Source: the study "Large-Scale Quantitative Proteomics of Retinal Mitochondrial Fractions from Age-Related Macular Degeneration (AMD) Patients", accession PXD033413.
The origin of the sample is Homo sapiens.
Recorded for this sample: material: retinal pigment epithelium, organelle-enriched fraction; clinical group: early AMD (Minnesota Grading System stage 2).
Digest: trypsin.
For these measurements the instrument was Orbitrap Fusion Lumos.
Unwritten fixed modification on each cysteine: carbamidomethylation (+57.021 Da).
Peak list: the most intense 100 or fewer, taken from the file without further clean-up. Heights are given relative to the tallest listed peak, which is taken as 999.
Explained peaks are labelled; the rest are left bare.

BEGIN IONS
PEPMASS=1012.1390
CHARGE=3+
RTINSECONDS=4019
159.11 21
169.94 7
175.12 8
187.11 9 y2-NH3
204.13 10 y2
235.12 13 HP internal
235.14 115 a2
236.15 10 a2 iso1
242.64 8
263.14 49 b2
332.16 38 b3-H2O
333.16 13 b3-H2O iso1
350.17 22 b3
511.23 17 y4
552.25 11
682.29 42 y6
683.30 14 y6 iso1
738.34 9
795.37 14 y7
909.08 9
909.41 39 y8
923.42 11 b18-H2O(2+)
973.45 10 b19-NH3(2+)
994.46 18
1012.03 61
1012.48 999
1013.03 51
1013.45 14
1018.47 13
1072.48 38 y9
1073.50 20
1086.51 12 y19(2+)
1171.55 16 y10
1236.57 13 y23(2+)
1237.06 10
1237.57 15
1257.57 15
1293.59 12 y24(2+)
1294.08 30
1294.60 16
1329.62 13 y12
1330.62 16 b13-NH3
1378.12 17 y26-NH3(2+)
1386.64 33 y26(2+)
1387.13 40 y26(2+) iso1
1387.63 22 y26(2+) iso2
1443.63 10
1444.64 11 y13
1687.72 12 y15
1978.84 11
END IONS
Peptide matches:
  YVSVNGATAHPHIENDGTVYNIGNCFGK - 99%
PTMs: only the fixed ones
Calculated monoisotopic mass: 3033.4039 Da
Precursor mass error: -2.9 ppm
Matched intensity: 33%
Bond coverage: 15 of 27
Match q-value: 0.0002
Source protein: Retinoid isomerohydrolase (RPE65, Q16518)
Measured neutral mass: 3033.395 Da